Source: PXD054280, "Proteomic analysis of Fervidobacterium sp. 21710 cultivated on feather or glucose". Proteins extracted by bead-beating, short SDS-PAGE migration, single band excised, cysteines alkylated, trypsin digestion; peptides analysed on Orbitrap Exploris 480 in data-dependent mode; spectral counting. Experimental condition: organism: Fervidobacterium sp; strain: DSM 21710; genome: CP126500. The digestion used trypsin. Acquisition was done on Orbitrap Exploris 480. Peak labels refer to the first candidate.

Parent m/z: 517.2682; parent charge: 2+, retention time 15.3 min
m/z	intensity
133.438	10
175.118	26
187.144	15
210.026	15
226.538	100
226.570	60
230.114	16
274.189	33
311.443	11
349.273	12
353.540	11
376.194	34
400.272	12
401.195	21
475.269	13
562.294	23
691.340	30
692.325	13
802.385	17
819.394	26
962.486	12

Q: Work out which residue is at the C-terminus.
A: Residue: arginine (R).

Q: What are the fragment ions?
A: 175.118 y1+ +R | 376.194 y4+ +SGG | 475.269 y5+ +V | 562.294 y6+ +S | 691.340 y7+ +E | 819.394 y8+ +Q | 802.385 b8+ | 401.195 y8-H2O++ | 187.144 a2+ | 230.114 int(TQ)

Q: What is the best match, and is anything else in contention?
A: ITQESVSGGR (0.99)

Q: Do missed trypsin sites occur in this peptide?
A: There are none.